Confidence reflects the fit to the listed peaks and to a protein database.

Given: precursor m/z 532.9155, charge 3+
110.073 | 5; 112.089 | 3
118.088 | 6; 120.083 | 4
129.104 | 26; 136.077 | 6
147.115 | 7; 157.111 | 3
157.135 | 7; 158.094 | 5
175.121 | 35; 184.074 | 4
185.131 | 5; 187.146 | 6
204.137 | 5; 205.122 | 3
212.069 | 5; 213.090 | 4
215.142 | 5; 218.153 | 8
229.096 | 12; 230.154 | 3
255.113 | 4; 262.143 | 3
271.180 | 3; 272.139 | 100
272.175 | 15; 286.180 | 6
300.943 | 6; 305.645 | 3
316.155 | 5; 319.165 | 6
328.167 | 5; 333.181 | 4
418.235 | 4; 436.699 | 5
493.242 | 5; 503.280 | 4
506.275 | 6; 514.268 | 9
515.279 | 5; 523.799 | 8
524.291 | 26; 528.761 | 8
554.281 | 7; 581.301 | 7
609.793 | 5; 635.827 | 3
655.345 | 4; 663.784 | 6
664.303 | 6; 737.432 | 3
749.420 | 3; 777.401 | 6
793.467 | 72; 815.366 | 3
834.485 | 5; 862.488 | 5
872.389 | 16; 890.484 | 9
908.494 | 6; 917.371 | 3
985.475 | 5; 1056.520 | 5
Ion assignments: y1 147.115, y2 204.137, y3 319.165, y4 418.235, y5 581.301, b9 917.371, y1-H2O 129.104, immonium H 110.073, immonium F 120.083, immonium Y 136.077
Peptide matches:
  M(ox)AGHFNAGDVYVDGK, high, 90%
Modifications: oxidation on M1 | Calculated monoisotopic mass: 1595.7038 Da | Mass error: +13.0 ppm | Intensity explained: 12% | Bonds covered: 6 of 14 | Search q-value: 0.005 | Source protein: Ribonuclease J (rnj, A0AAW9K8Y8) | Order not shown by the fragments: M1-D9

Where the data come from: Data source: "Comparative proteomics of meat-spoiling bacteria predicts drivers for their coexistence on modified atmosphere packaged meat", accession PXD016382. Experimental condition: material: bacterial cells; medium: meat simulation medium; time: exponential growth phase. The digesting enzyme was trypsin. Instrument and fragmentation method: Q Exactive HF-X, HCD.